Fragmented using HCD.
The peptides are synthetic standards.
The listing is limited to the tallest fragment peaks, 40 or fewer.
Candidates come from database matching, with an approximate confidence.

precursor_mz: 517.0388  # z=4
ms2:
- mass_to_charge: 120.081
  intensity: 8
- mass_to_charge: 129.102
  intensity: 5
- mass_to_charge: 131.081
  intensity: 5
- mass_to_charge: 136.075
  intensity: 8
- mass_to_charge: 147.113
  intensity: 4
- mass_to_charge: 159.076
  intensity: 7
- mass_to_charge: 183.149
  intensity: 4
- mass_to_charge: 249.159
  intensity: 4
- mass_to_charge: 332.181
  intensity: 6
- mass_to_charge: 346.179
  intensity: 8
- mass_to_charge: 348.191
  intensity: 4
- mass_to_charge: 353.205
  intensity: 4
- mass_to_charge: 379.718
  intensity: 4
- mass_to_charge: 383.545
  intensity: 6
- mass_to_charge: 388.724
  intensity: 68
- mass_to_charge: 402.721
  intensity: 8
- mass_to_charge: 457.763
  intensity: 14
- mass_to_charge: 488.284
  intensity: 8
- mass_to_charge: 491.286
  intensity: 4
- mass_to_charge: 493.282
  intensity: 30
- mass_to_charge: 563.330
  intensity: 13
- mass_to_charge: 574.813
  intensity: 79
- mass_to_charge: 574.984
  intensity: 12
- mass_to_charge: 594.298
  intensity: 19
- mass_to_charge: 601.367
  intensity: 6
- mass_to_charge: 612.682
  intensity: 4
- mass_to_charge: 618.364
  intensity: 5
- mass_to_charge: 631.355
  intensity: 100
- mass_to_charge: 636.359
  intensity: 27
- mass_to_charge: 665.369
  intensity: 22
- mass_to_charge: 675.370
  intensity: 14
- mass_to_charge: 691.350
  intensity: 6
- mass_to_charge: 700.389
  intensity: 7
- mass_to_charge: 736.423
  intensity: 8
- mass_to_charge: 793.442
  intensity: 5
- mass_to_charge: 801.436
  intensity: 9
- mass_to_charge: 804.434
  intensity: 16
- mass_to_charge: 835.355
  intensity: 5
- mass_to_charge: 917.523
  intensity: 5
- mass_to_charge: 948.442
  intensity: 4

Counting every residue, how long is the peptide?
A total of 18 residues.

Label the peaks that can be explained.
a2 (131.081) | imm. Y (136.075) | b2 (159.076) | b7²⁺ (346.179) | int IYA (348.191) | y9³⁺ (383.545) | b8²⁺ (402.721) | y7²⁺ (457.763) | y12³⁺ (491.286) | y8²⁺ (493.282) | y4 (563.330) | y9²⁺ (574.813) | y14³⁺ (574.984) | b6 (594.298) | y15³⁺ (612.682) | y10²⁺ (631.355) | y16³⁺ (636.359) | y17³⁺ (665.369) | b7 (691.350) | y5 (700.389) | y12²⁺ (736.423) | y13²⁺ (793.442) | y6 (801.436) | b8 (804.434) | b9 (917.523)

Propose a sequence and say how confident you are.
- ASAIHNPIIYAITHPKYR - almost certain

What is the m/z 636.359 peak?
m/z 636.359 is due to y16³⁺, that is, the last 16 residues (AIHNPIIYAITHPKYR), charge 3+.

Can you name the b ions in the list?
b2, b6, b7, b8 and b9.

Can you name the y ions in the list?
y4, y5, y6, y7, y8, y9, y10, y12, y13, y14, y15, y16 and y17.

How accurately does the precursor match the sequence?
The computed m/z is 517.0390; the error is therefore -0.4 ppm.